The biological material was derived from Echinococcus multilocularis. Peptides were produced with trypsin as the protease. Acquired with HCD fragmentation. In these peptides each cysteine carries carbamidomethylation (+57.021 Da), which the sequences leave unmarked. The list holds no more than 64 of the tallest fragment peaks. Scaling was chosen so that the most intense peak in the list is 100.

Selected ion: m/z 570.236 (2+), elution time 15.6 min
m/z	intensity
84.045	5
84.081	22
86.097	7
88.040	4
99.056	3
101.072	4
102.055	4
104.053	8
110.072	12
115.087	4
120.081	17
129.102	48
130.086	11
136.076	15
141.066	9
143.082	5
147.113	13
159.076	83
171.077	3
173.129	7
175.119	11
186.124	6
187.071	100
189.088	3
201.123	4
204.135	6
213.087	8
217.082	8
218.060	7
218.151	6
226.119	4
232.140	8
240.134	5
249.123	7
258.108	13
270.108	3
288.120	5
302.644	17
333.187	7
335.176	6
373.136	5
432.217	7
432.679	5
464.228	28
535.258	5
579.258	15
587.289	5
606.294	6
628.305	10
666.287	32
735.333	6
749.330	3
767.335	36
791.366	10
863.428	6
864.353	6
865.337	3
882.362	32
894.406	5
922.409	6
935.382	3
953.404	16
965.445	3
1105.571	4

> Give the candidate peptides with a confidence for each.
DAADTSDMTGR
Confidence in the match: near certain

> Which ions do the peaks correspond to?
{"175.119": "y1 +R", "232.140": "y2 +G", "333.187": "y3 +T", "464.228": "y4 +M", "579.258": "y5 +D", "666.287": "y6 +S", "767.335": "y7 +T", "882.362": "y8 +D", "953.404": "y9 +A", "187.071": "b2 +DA", "258.108": "b3 +A", "373.136": "b4 +D", "749.330": "y7-H2O", "864.353": "y8-H2O", "865.337": "y8-NH3", "432.679": "y8-H2O++", "935.382": "y9-H2O", "88.040": "a1", "159.076": "a2", "115.087": "internal AA-CO", "143.082": "internal AA", "171.077": "internal TS-H2O", "189.088": "internal TS", "217.082": "internal DT", "270.108": "internal ADT-H2O", "288.120": "internal ADT", "104.053": "immonium M"}
Likely co-fragmented peptide: FEKEAAEMGK [z=2] - y1 147.113, y2 204.135, y3 335.176, y5 535.258, y6 606.294, y7 735.333, y8 863.428